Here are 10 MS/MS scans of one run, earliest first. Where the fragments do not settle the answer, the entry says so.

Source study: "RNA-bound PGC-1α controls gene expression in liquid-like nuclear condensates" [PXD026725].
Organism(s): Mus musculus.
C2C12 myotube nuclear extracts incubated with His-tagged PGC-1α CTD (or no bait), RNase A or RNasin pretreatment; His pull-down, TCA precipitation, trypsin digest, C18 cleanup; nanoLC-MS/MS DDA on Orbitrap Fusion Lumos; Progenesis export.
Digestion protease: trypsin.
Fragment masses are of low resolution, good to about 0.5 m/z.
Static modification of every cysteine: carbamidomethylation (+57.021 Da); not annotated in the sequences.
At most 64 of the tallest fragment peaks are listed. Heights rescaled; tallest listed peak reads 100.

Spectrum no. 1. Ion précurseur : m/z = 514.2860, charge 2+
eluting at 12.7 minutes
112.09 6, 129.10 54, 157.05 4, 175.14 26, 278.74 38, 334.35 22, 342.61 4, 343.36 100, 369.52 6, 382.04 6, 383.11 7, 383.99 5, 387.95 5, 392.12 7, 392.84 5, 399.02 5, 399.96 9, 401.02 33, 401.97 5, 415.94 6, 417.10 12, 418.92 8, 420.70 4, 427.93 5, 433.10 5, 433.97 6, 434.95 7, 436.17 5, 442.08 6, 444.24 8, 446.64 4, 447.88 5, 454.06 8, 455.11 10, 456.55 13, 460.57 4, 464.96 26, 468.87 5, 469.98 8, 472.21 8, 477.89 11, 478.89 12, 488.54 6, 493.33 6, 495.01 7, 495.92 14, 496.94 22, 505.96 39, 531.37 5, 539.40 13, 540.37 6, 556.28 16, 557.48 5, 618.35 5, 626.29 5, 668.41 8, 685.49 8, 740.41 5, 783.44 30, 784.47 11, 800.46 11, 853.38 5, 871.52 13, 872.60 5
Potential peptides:
- AAISERPGAR - 70%
Assigned peaks: 157.05 is y1-18 | 175.14 is y1 | 278.74 is y5^2+ | 334.35 is y6-18^2+ | 343.36 is y6^2+ | 444.24 is a5 | 472.21 is b5 | 478.89 is y9^2+ | 556.28 is y5 | 668.41 is y6-17 | 685.49 is y6 | 853.38 is b9

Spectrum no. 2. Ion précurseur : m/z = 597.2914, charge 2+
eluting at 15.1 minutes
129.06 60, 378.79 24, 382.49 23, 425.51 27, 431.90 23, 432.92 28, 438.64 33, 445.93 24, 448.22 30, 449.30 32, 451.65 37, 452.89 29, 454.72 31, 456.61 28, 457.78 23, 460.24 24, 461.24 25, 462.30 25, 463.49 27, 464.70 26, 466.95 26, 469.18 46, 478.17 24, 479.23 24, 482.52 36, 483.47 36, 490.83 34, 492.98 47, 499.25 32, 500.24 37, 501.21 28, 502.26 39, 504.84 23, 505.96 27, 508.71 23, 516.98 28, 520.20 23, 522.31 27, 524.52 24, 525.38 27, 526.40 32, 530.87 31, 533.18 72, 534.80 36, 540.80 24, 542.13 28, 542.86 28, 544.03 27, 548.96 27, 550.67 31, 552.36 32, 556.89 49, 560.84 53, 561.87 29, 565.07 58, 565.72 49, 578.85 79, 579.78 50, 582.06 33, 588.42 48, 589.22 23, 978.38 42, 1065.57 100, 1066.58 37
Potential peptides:
- KSDNEATVSSR - 70%
Assigned peaks: 448.22 is y4 | 466.95 is b9^2+ | 533.18 is y10^2+ | 588.42 is precursor-18^2+ | 978.38 is y9 | 1065.57 is y10 | 1066.58 is y10 isotope

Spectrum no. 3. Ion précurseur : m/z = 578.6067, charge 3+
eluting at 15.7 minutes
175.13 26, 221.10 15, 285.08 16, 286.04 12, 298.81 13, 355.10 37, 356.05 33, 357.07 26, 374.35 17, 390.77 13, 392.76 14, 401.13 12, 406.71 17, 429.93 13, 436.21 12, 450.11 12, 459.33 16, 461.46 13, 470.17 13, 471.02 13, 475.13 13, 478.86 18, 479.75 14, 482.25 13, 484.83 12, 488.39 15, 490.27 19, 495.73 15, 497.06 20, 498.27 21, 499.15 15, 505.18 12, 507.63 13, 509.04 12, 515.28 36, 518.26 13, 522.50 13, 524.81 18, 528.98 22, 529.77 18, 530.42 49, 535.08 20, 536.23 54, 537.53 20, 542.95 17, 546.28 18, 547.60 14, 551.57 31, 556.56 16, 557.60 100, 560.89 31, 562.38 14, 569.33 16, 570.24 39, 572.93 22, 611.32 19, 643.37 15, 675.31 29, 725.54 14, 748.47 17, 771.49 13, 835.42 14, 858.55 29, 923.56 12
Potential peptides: no peptide assigned

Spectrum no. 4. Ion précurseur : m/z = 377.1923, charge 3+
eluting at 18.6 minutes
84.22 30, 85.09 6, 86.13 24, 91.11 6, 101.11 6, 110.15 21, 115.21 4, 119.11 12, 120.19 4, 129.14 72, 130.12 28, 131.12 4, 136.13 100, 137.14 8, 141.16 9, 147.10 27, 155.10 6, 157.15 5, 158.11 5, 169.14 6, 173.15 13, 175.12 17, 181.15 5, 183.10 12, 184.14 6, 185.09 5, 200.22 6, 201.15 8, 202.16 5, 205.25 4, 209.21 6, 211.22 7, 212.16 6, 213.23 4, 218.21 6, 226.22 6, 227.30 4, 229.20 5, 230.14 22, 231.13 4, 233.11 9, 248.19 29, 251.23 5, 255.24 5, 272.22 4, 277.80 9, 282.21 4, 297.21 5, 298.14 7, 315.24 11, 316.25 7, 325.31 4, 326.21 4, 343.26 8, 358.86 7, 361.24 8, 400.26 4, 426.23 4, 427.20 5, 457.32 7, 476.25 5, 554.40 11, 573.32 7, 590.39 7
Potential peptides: unassigned

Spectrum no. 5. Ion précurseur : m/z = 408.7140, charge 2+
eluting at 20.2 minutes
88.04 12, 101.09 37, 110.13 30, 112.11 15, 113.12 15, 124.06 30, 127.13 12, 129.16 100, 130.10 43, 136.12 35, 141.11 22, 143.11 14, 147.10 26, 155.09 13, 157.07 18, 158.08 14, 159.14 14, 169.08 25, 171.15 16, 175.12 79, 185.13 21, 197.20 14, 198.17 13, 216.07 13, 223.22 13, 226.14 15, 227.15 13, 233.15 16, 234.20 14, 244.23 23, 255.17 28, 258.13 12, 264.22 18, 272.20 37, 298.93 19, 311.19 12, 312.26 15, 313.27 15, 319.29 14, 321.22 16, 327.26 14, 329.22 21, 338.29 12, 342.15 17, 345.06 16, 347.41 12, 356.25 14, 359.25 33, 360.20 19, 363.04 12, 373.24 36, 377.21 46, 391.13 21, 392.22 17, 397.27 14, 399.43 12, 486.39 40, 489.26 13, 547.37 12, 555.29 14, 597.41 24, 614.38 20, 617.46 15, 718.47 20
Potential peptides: none found

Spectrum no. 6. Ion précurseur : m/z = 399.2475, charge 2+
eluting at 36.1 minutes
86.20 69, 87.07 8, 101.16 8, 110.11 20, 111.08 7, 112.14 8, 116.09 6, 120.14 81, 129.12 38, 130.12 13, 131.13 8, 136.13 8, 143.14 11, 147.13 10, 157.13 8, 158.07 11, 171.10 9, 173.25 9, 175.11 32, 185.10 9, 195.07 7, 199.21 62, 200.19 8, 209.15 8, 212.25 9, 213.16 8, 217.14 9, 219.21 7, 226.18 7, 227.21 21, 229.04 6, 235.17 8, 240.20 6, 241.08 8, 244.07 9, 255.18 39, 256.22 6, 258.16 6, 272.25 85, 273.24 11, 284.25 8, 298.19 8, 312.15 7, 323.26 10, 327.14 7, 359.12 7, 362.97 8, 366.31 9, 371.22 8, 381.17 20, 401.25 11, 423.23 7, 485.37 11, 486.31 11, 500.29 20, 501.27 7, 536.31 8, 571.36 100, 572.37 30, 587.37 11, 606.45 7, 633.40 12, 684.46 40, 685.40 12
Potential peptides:
- ILAVEPR - 95%
Theoretical neutral mass: 796.4807 Da | Precursor error: -0.3 ppm | Protein match: tRNA (guanine(26)-N(2))-dimethyltransferase (Trmt1, Q3TX08) | Taxon: Mus musculus
Assigned peaks: 157.13 is y1-18 | 175.11 is y1 | 199.21 is a2 | 209.15 is b2-18 | 227.21 is b2 | 255.18 is y2-17 | 272.25 is y2 | 298.19 is b3 | 401.25 is y3 | 500.29 is y4 | 501.27 is y4 isotope | 571.36 is y5 | 572.37 is y5 isotope | 684.46 is y6 | 685.40 is y6 isotope

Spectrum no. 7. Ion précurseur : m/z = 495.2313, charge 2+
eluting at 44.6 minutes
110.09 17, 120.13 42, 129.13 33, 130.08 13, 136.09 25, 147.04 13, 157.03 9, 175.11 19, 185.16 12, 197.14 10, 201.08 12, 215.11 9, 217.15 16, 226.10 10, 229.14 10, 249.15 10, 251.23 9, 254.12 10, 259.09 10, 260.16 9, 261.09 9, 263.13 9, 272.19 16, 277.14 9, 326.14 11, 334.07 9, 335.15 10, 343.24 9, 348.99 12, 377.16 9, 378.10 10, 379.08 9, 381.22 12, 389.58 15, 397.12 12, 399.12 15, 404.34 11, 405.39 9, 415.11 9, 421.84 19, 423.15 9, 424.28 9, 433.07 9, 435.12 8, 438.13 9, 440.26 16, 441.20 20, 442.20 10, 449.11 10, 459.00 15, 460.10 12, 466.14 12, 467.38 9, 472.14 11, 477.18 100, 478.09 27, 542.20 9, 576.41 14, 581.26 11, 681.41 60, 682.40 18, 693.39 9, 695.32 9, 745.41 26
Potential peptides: unknown

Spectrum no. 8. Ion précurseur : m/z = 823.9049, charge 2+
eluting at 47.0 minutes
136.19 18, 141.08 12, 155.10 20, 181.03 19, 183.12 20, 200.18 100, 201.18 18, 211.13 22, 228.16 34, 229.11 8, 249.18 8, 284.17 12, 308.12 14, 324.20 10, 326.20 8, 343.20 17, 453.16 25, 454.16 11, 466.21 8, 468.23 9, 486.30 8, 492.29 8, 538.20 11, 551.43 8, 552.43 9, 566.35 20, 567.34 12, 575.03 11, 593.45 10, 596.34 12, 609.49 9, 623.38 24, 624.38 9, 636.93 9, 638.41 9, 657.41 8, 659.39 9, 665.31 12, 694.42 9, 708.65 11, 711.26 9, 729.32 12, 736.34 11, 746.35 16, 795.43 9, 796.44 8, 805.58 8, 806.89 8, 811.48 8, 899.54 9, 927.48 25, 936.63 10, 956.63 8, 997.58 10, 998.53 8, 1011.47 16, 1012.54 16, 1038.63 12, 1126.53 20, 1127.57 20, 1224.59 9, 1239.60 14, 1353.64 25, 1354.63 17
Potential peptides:
- (+42.01)-PSVPEGGGYEITDKR - 30%
Assigned peaks: 136.19 is Imm-Y | 308.12 is b3-18 | 326.20 is b3 | 552.43 is b5 | 609.49 is b6 | 1038.63 is y9 | 1224.59 is y11

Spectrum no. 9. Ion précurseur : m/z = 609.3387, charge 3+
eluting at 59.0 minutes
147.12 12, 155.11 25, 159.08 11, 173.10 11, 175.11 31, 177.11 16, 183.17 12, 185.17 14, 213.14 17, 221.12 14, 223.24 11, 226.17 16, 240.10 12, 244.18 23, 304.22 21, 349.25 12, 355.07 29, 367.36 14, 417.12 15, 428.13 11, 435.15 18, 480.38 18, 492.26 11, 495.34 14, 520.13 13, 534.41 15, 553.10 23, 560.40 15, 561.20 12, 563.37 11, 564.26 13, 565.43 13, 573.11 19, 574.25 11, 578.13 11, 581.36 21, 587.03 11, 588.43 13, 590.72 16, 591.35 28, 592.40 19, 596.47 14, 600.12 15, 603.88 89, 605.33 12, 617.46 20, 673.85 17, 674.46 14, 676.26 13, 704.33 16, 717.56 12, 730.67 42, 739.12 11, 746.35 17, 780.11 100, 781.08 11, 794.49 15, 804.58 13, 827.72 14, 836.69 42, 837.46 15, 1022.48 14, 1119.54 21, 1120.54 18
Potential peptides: no peptide assigned

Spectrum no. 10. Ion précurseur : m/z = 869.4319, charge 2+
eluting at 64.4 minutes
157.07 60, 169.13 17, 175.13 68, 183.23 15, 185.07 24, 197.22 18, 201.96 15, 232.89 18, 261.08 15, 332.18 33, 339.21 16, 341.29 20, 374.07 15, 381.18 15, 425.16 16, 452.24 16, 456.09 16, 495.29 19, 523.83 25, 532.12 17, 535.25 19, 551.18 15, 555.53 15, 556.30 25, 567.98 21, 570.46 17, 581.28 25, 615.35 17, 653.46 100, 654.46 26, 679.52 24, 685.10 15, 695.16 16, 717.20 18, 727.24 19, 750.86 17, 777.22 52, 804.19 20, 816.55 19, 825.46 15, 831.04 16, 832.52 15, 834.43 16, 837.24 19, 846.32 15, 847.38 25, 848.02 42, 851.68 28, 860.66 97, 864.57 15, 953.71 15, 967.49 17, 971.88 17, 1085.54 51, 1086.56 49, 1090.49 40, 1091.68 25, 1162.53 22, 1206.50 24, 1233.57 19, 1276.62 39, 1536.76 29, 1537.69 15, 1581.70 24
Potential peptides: not identified